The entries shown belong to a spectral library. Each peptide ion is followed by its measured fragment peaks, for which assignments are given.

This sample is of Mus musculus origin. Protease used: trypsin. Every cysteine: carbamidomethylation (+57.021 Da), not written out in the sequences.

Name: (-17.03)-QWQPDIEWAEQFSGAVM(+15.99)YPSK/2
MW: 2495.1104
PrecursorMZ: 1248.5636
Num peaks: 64
101.071 15 imm(Q)
129.102 7 y(1)-18
130.065 9
147.113 10 y(1)
185.092 8 int. PS
201.122 5
213.087 43 int. PD
234.145 12 y(2)
243.133 5 int. IE
270.124 8 a(2)
280.111 4 b(2)-18
297.119 27
298.118 25 b(2)
298.175 41
309.119 5
313.187 8 y(3)-18
315.142 6 int. WQ
324.118 6
326.171 50 int. PDI
331.197 85 y(3)
341.145 4 int. QPD
387.165 5 int. EWA
409.207 11
426.177 77 b(3)
427.224 7
437.205 7
455.213 100 int. PDIE
494.260 35 y(4)
577.295 10 y(5)-64
583.273 5
613.297 9
638.256 27 b(5)
641.294 53 y(5)
676.367 6 y(6)-64
712.331 12 int. PDIEWA
723.346 9 a(6)
740.363 18 y(6)
751.341 18 b(6)
804.425 7 y(8)-64
811.401 7 y(7)
841.368 10
868.421 20 y(8)
880.381 12 b(7)
891.455 12 y(9)-64
955.455 26 y(9)
969.427 7
1036.484 5
1038.525 10 y(10)-64
1066.464 11 b(8)
1102.522 21 y(10)
1137.498 8 b(9)
1166.587 6 y(11)-64
1213.552 6 y(11)-17
1230.580 13 y(11)
1295.631 9 y(12)-64
1296.619 4
1359.625 17 y(12)
1366.657 13 y(13)-64
1430.662 19 y(13)
1552.739 8 y(14)-64
1616.743 14 y(14)
1681.776 5 y(15)-64
1745.796 7 y(15)
1746.778 9
Probability correct: 99%

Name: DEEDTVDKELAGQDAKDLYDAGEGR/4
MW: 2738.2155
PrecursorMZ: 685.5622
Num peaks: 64
101.071 26 imm(Q)
102.055 17 imm(E)
120.081 19
129.102 73
130.086 10
136.076 51 imm(Y)
147.113 29
175.087 12
175.118 14 y(1)
181.061 23
185.165 25
197.128 17
199.072 15
199.180 100
201.123 14
213.159 10
214.155 12
217.082 67 a(2)
227.175 77
232.140 22 y(2)
242.149 11 int. LAG
244.129 12
245.076 46 b(2)
258.143 10
299.137 11
316.165 17
357.249 10
362.202 10
418.204 36 y(4)
463.253 12
468.210 11
489.241 51 y(5)
515.727 17
572.269 22
597.786 16 y(11)^2
604.268 41 y(6)
655.304 10 y(12)^2
677.354 11
680.356 35
694.865 14
713.343 20
747.843 27 y(14)^2
751.392 20
767.331 28 y(7)
783.363 39 y(15)^2
786.920 13
789.369 15 y(22)^3
826.381 14
828.372 61
829.365 17
832.388 15 y(23)^3
839.906 13 y(16)^2
844.443 20
880.418 22 y(8)
904.423 11 y(17)^2
908.462 10
930.423 10
995.443 34 y(9)
1026.485 14
1030.449 62
1061.423 23 b(9)
1123.550 13
1124.613 11
1143.531 68
Probability correct: 99%

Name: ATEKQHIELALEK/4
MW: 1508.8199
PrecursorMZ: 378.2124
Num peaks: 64
101.071 9 imm(Q)
102.055 10 imm(E)
110.072 28 imm(H)
116.071 17
120.081 40
129.102 73 y(1)-18
130.065 9
130.086 40 y(1)-17
136.076 34
140.070 9
144.080 15
145.097 11 a(2)
147.113 69 y(1)
155.081 12 b(2)-18
159.091 39
170.059 8
173.092 44 b(2)
173.128 98
175.119 16
185.091 9
185.165 19
187.144 12
197.128 14
201.087 12
201.123 27
203.102 66
213.159 12
215.139 17
231.098 53
233.164 10
241.133 9
258.144 22 y(2)-18
258.158 15
260.196 16
266.160 10
269.129 12
276.154 15 y(2)
284.172 20
286.154 11
342.225 19
348.173 11 b(6)^2
389.238 28 y(3)
397.742 16
421.230 14
426.219 25
448.264 10
449.256 9
457.271 44
458.266 19
469.240 37 b(8)^2
470.300 23
487.323 32
525.783 11 b(9)^2
534.316 22
542.332 10
553.337 18
555.263 100
570.358 9
647.398 32
654.338 13
683.445 37
695.349 21 b(6)
746.473 15
812.493 12
Probability correct: 99%